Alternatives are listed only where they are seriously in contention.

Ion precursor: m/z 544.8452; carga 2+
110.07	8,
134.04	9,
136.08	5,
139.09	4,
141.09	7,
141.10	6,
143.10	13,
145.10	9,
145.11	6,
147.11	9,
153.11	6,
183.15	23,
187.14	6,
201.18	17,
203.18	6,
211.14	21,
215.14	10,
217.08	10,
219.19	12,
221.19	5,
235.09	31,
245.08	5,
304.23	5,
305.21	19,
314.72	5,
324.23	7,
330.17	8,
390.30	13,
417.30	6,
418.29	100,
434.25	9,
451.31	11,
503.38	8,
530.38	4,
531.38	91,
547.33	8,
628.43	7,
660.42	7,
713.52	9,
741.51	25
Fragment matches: 134.04 (y1+), 183.15 (IP-CO internal), 187.14 (LT-CO internal), 211.14 (IP internal), 215.14 (LT internal), 217.08 (y2-H2O+), 235.09 (y2+), 305.21 (tag ion), 324.23 (IPL internal), 330.17 (y3-H2O+), 390.30 (a1+), 418.29 (b1+), 503.38 (a2+), 531.38 (b2+), 628.43 (b3+), 713.52 (a4+), 741.51 (b4+)
Possible identities:
#1 [iTRAQ8plex]-IIPLLTD: almost certain
Mods: an iTRAQ 8-plex tag on the N-terminus; Chemical formula: C44[13C]7H89N10[15N]O14; Calculated mass: 1087.6796 Da; Precursor error: -3.4 ppm; Explained intensity: 69%; Cleavages seen: 6 of 6; Observed mass: 1087.676 Da; Cleavage: one end was not made by the enzyme; Residues whose order the peaks leave open: none

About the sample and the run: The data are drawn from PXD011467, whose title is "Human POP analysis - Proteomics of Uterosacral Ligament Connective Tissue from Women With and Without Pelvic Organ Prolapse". The material is from Homo sapiens. Conditions of this sample: material: uterosacral ligament connective tissue. Enzyme: trypsin. Instrument for these spectra: Q Exactive.